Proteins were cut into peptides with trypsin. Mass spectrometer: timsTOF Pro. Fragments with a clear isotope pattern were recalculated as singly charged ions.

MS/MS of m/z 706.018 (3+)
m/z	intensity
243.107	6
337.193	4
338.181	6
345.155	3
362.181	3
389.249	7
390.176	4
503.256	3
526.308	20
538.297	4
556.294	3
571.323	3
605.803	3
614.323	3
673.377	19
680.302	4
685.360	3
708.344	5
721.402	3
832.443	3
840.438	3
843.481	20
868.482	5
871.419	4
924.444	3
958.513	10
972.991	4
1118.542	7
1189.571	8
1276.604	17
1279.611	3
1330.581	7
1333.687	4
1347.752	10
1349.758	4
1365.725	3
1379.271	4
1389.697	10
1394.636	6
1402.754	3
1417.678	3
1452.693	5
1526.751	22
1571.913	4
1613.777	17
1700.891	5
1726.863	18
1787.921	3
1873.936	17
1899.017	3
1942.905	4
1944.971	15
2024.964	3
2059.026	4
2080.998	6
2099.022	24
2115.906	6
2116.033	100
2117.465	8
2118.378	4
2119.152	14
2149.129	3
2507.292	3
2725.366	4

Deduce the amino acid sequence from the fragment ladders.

Given a precursor m/z of 706.018 and a charge of 3+, the neutral mass equals 2115.032 Da.

y ions: C-terminus first, starting mass water plus a proton (19.018):
y ion 389.249: +370.231 = a gap of unknown composition
y ion 526.308: +137.059 = H
y ion 673.377: +147.069 = F
y ion 843.481: +170.104 = a gap that fits A + V, or G + L/I (order open)
y ion 958.513: +115.032 = D
y ion 1118.542: +160.029 = C(+57.02)
y ion 1189.571: +71.029 = A
y ion 1276.604: +87.033 = S
y ion 1389.697: +113.093 = L/I
y ion 1526.751: +137.054 = H
y ion 1613.777: +87.026 = S
y ion 1726.863: +113.086 = L/I
y ion 1873.936: +147.073 = F
y ion 1944.971: +71.035 = A
y ion 2059.026: +114.055 = N
Remaining mass between the last y ion and MH+: 57.01 = G

From the N-terminus, the b series, with one proton (1.007) as its origin:
b ion 243.107: +242.100 = a gap that fits N + Q (order open)
b ion 390.176: +147.069 = F
b ion 503.256: +113.080 = L/I
b ion 840.438: +337.182 = a gap of unknown composition
b ion 1330.581: +490.143 = a gap of unknown composition

b 1330.581 plus y 843.481 differs from the neutral mass plus two protons by 57.02 = G
b 1330.581 plus y 673.377 differs from the neutral mass plus two protons by 113.09 = L/I

Combined: GNAFLSHLSAC(cam)DGLFH[gap 370.231]. These steps give only the mass of each gap. L stands for leucine or isoleucine, which have the same mass.

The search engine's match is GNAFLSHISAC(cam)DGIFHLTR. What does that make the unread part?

The gap of 370.231 is LTR, calculated 370.233.
Calculated mass 2115.032 Da; observed 2115.032 Da.

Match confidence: secure
Assignments: 389.249 -> y3, 526.308 -> y4, 673.377 -> y5, 337.193 -> y5^2, 843.481 -> y7, 958.513 -> y8, 1118.542 -> y9, 1189.571 -> y10, 1276.604 -> y11, 1389.697 -> y12, 1526.751 -> y13, 1613.777 -> y14, 1726.863 -> y15, 1873.936 -> y16, 1944.971 -> y17, 972.991 -> y17^2, 2059.026 -> y18, 243.107 -> b3, 390.176 -> b4, 503.256 -> b5, 840.438 -> b8, 1330.581 -> b13, 362.181 -> a4, 2116.033 -> precursor, 338.181 -> int LSH